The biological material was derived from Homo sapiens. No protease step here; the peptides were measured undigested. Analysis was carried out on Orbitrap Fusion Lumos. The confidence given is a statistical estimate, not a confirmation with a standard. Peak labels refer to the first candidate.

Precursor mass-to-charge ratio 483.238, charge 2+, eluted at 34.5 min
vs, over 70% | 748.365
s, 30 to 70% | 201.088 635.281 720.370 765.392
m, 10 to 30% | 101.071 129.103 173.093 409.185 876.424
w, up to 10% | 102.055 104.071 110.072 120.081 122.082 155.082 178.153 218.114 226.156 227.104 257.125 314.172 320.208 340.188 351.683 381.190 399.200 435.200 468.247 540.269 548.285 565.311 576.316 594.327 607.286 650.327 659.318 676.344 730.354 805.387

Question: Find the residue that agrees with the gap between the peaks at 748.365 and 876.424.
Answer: The separation is 128.059, consistent with glutamine (Q) at residue mass 128.059.

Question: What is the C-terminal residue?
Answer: Residue: alanine (A).

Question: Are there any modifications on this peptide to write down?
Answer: The answer is no.

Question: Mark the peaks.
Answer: 218.11: y2 +QA | 765.39: y7 | 201.09: b2 +AE | 409.19: b4 +AH | 635.28: b6 +PE | 748.37: b7 +L | 876.42: b8 +Q | 314.17: y3-NH3 | 540.27: y5-NH3 | 676.34: y6-H2O | 730.35: b7-H2O | 173.09: a2 | 381.19: a4 | 607.29: a6 | 720.37: a7 | 227.10: internal-PE | 340.19: internal-PEL | 435.20: internal-EAHP | 468.25: internal-PELQ | 101.07: imm. Q | 102.06: imm. E | 110.07: imm. H

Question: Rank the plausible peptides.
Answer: AEAHPELQA
Assignment confidence: 99%

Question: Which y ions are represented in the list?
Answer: y2 and y7.